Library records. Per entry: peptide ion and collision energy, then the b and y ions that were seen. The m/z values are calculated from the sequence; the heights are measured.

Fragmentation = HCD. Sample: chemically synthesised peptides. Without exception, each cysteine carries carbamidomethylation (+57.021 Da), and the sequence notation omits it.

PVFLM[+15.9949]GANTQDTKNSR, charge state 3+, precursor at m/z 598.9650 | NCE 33
197.128/1.00 = b2
175.119/0.74 = y1
669.807/0.63 = y12^2+
799.883/0.62 = y14^2+
596.289/0.61 = y11^2+
344.197/0.49 = b3
457.281/0.48 = b4
720.363/0.42 = y6
726.349/0.35 = y13^2+
605.337/0.33 = y5
849.417/0.24 = y15^2+
1191.571/0.23 = y11
376.194/0.23 = y3
848.422/0.22 = y7
1063.513/0.19 = y9
504.289/0.16 = y4
949.470/0.16 = y8
303.172/0.16 = y5^2+
475.239/0.16 = y8^2+
567.779/0.13 = y10^2+
262.151/0.11 = y2
532.260/0.10 = y9^2+
732.375/0.09 = b7
846.418/0.08 = b8
767.372/0.07 = b14^2+
360.685/0.06 = y6^2+

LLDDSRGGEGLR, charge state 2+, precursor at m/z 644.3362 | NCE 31
416.225/1.00 = y8^2+
473.739/0.40 = y9^2+
175.119/0.18 = y1
345.224/0.15 = y3
588.310/0.12 = y6
943.448/0.09 = b9
1113.553/0.07 = b11
531.252/0.06 = y10^2+
227.175/0.06 = b2
814.405/0.04 = b8
700.362/0.03 = b6
1000.469/0.03 = b10
587.794/0.03 = y11^2+
342.202/0.02 = b3
372.709/0.01 = y7^2+
407.706/0.01 = b8^2+
457.229/0.01 = b4
288.203/0.01 = y2
544.261/0.01 = b5
831.443/0.01 = y8
1061.497/0.01 = y10
946.470/0.01 = y9
757.384/0.01 = b7
500.738/0.01 = b10^2+

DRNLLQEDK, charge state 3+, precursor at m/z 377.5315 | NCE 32
386.178/1.00 = b3
499.262/0.86 = b4
147.113/0.45 = y1
262.140/0.34 = y2
272.135/0.18 = b2
519.241/0.15 = y4
612.346/0.11 = b5
391.182/0.08 = y3
632.325/0.04 = y5
508.280/0.03 = y8^2+

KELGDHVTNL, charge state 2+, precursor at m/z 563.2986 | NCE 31
680.336/1.00 = b6
779.405/0.85 = b7
340.672/0.62 = b6^2+
497.751/0.53 = b9^2+
246.145/0.52 = y2
440.730/0.50 = b8^2+
880.452/0.40 = b8
868.452/0.40 = y8
390.206/0.40 = b7^2+
543.277/0.30 = b5
347.193/0.30 = y3
997.495/0.26 = y9
755.368/0.21 = y7
371.229/0.14 = b3
583.320/0.13 = y5
258.145/0.13 = b2
132.102/0.10 = y1
994.495/0.08 = b9
446.261/0.04 = y4
428.250/0.04 = b4
698.347/0.03 = y6

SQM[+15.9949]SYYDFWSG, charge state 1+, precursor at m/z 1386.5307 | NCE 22
1224.467/1.00 = b9
1038.387/0.74 = b8
1311.499/0.41 = b10
891.319/0.28 = b7
776.292/0.27 = b6
774.309/0.13 = y6
613.229/0.13 = b5
1171.440/0.11 = y9
1024.405/0.07 = y8
937.373/0.05 = y7
363.133/0.05 = b3
450.165/0.03 = b4

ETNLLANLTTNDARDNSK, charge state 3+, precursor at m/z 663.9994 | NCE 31
710.345/1.00 = y13^2+
766.887/0.82 = y14^2+
674.826/0.42 = y12^2+
561.263/0.21 = y10^2+
345.140/0.18 = b3
1121.518/0.17 = y10
617.805/0.16 = y11^2+
880.450/0.14 = y16^2+
823.429/0.14 = y15^2+
1020.470/0.13 = y9
690.353/0.12 = y6
458.225/0.10 = b4
348.188/0.09 = y3
147.113/0.09 = y1
919.423/0.07 = y8
231.098/0.07 = b2
805.380/0.07 = y7
510.739/0.06 = y9^2+
1234.602/0.04 = y11
234.145/0.04 = y2
571.309/0.04 = b5
619.316/0.03 = y5
463.215/0.02 = y4

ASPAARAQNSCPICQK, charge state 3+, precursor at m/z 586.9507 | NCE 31
800.888/1.00 = y14^2+
645.339/0.85 = y5
752.361/0.62 = y13^2+
716.843/0.33 = y12^2+
435.202/0.22 = y3
159.076/0.19 = b2
323.173/0.16 = y5^2+
147.113/0.07 = y1
275.171/0.06 = y2
892.402/0.06 = y7
548.286/0.03 = y4
1006.444/0.03 = y8
844.404/0.02 = y15^2+
403.188/0.02 = y6^2+
681.324/0.02 = y11^2+

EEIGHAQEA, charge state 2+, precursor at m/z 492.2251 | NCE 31
259.092/1.00 = b2
725.358/0.96 = y7
612.274/0.95 = y6
637.294/0.83 = b6
555.252/0.42 = y5
765.353/0.36 = b7
219.098/0.25 = y2
319.151/0.22 = b6^2+
854.400/0.22 = y8

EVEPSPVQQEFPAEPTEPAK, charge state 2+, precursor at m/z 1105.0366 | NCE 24
926.460/1.00 = y17^2+
939.478/0.39 = y9
642.346/0.38 = y6
834.417/0.28 = y15^2+
315.203/0.21 = y3
990.981/0.18 = y18^2+
1086.547/0.14 = y10
1343.648/0.11 = y12
1471.706/0.10 = y13
1667.828/0.10 = y15
1270.595/0.10 = b11
1215.589/0.10 = y11
1567.728/0.06 = b14
738.367/0.05 = b7
542.246/0.05 = b5
1123.527/0.05 = b10
771.388/0.04 = y7
358.161/0.04 = b3
866.425/0.04 = b8
994.484/0.04 = b9
1851.912/0.03 = y17
1894.870/0.03 = b17
229.118/0.03 = b2
877.933/0.03 = y16^2+
1754.859/0.02 = y16
736.357/0.02 = y13^2+
842.425/0.02 = y8
1570.775/0.02 = y14
444.245/0.01 = y4
147.113/0.01 = y1
1438.685/0.01 = b13

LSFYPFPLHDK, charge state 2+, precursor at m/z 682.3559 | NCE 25
853.457/1.00 = y7
348.192/0.19 = b3
1016.520/0.18 = y8
427.232/0.16 = y7^2+
609.336/0.15 = y5
508.764/0.11 = y8^2+
582.298/0.08 = y9^2+
511.255/0.08 = b4
625.814/0.07 = y10^2+
1163.588/0.07 = y9
201.123/0.06 = b2
756.404/0.06 = y6
399.199/0.04 = y3
1250.620/0.03 = y10
262.140/0.03 = y2
755.376/0.02 = b6
147.113/0.01 = y1
1102.572/0.01 = b9
1217.599/0.01 = b10
608.308/0.01 = b5
965.513/0.01 = b8
378.706/0.01 = y6^2+

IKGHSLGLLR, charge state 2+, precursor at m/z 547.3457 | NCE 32
852.505/1.00 = y8
490.804/0.77 = y9^2+
658.425/0.45 = y6
426.756/0.42 = y8^2+
398.245/0.17 = y7^2+
795.484/0.17 = y7
175.119/0.16 = y1
571.393/0.14 = y5
242.186/0.12 = b2
458.309/0.10 = y4
436.267/0.07 = b4
980.600/0.04 = y9
523.299/0.03 = b5
288.203/0.03 = y2
806.488/0.02 = b8
636.383/0.02 = b6
919.572/0.02 = b9
299.208/0.02 = b3
401.287/0.02 = y3
693.404/0.01 = b7

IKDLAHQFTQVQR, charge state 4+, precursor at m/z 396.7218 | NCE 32
303.178/1.00 = y2
402.246/0.74 = y3
175.119/0.55 = y1
403.730/0.23 = b7^2+
678.393/0.15 = b6
530.305/0.14 = y4
242.186/0.11 = b2
357.213/0.09 = b3
477.264/0.07 = b8^2+
339.700/0.06 = b6^2+
527.788/0.05 = b9^2+
806.452/0.04 = b7
201.627/0.03 = y3^2+
269.489/0.02 = b7^3+
1054.568/0.02 = b9
541.334/0.02 = b5

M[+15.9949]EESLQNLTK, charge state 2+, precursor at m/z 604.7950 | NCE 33
803.462/1.00 = y7
277.085/0.83 = b2
932.505/0.82 = y8
147.113/0.71 = y1
248.160/0.64 = y2
406.128/0.55 = b3
603.346/0.53 = y5
475.287/0.47 = y4
716.430/0.31 = y6
361.245/0.20 = y3
1061.547/0.18 = y9
493.160/0.10 = b4
531.277/0.06 = y9^2+

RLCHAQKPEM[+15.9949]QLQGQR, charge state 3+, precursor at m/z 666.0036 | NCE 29
447.740/1.00 = b7^2+
894.473/0.89 = b7
1102.531/0.72 = y9
551.769/0.63 = y9^2+
766.378/0.59 = b6
383.693/0.54 = b6^2+
488.258/0.31 = y4
360.199/0.30 = y3
638.319/0.28 = b5
319.663/0.28 = b5^2+
567.282/0.27 = b4
729.400/0.22 = y6
496.266/0.22 = b8^2+
615.817/0.22 = y10^2+
175.119/0.21 = y1
601.342/0.19 = y5
560.788/0.14 = b9^2+